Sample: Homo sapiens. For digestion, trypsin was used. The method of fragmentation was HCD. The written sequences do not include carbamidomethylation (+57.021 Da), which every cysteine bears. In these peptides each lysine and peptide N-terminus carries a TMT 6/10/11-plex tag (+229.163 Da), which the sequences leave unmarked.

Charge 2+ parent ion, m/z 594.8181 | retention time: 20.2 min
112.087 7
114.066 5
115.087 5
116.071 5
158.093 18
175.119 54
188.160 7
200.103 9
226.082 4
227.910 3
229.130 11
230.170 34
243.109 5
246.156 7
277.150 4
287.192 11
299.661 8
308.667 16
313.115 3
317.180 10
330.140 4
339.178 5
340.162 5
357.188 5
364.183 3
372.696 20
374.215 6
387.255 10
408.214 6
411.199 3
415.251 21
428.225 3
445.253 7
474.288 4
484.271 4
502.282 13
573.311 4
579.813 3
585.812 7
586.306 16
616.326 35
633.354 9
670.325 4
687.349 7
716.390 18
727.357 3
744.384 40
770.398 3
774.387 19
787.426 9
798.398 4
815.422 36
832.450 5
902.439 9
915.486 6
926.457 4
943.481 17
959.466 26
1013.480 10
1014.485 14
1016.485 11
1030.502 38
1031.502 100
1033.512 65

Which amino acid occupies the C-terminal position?
It is arginine (R).

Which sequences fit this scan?
#1 GQSNQAQAR [0.99]

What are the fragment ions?
- 175.119: y1
- 246.156: y2
- 374.215: y3
- 445.253: y4
- 573.311: y5
- 687.349: y6
- 774.387: y7
- 902.439: y8
- 287.192: b1
- 415.251: b2
- 502.282: b3
- 616.326: b4
- 744.384: b5
- 815.422: b6
- 943.481: b7
- 158.093: y1-NH3
- 229.130: y2-NH3
- 357.188: y3-NH3
- 428.225: y4-NH3
- 670.325: y6-NH3
- 484.271: b3-H2O
- 727.357: b5-NH3
- 798.398: b6-NH3
- 926.457: b7-NH3
- 387.255: a2
- 474.288: a3
- 716.390: a5
- 787.426: a6
- 915.486: a7
- 585.812: precursor-H2O²⁺
- 586.306: precursor-NH3²⁺
- 200.103: int(QA)
- 243.109: int(NQ)
- 330.140: int(QSN)
- 112.087: imm(R-NH3)
- 230.170: tag ion

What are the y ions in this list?
y1, y2, y3, y4, y5, y6, y7 and y8.

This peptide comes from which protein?
Insulin-like growth factor 2 mRNA-binding protein 1 (IGF2BP1, Q9NZI8), residues 567 to 575.

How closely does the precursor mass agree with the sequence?
The computed m/z is 594.8178; the error is therefore +0.6 ppm.

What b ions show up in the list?
b1, b2, b3, b4, b5, b6 and b7.